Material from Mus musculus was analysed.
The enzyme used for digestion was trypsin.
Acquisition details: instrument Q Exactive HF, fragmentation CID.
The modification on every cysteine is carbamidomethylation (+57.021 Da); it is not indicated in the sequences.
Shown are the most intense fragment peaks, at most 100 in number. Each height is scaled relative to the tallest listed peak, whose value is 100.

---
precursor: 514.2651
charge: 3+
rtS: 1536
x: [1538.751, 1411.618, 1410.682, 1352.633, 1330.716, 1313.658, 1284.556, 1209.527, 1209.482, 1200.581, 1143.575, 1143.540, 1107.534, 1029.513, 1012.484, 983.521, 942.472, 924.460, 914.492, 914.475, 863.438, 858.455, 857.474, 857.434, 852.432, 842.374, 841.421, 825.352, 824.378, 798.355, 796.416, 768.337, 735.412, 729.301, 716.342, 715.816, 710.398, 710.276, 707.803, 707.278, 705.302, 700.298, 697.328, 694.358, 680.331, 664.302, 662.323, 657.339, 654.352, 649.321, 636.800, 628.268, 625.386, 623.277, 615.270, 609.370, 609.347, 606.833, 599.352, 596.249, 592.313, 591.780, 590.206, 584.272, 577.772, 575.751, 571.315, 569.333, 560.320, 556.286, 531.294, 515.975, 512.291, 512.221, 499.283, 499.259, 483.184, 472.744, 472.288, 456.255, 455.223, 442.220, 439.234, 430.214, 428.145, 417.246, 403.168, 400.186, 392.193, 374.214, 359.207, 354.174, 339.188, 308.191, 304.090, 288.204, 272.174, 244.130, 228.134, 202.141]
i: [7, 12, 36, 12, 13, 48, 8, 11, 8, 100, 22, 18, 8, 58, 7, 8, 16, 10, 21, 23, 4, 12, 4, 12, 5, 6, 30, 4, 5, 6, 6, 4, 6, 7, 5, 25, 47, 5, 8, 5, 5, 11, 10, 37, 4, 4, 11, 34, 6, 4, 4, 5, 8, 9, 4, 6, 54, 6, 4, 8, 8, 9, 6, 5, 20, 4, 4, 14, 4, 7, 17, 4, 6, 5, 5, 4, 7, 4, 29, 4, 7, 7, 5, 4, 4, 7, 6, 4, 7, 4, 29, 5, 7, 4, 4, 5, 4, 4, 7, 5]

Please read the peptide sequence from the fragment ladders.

The precursor sits at m/z 514.2651 with charge 3+, so the neutral mass is 1539.773 Da.

y series, read from the C-terminus, starting from water plus a proton (19.018):
y2 272.174: +253.156 = a gap (could be P + R, in either order)
y3 359.207: +87.033 = S
y4 472.288: +113.081 = L/I
y5 609.347: +137.059 = H
y6 710.398: +101.051 = T
y7 857.474: +147.076 = F
y8 914.492: +57.018 = G
y9 1029.513: +115.021 = a mass that would fit D
y10 1143.540: +114.027 = N
y11 1200.581: +57.041 = G
y12 1313.658: +113.077 = L/I
Interval from the last y ion to the full peptide (MH+): 227.12 = a gap (could be A + R, or L/I + N, or Q + V, in either order)

The b series is read from the N-terminus and starts from a proton (1.007):
b2 228.134: +227.127 = a gap (could be A + R, or L/I + N, or Q + V, in either order)
b? 512.291: +284.157 = a gap (could be Q + R, in either order)

These steps get as far as {227.127}LGN{115.021}GFTHLS{253.156}, leaving the gaps open. L = Leu or Ile.

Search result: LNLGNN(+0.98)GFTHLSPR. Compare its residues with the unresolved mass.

LN accounts for the 227.127 gap (calc. 227.127).
N(+0.98) accounts for the 115.021 gap (calc. 115.027).
PR accounts for the 253.156 gap (calc. 253.154).
The peptide's calculated mass is 1539.779 Da.

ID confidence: high, 98%
Annotated peaks: b2 228.134, y2 272.174, y3 359.207, int(LGNN(+0.98)) 400.186, int(THLS) 439.234, y4 472.288, b5 512.291, y11-H2O^2+ 591.780, y5-NH3 592.313, y5 609.347, y12^2+ 657.339, y6 710.398, y7 857.474, y8 914.492, y9-NH3 1012.484, y9 1029.513, y10 1143.540, y11 1200.581, y12 1313.658, y13-NH3 1410.682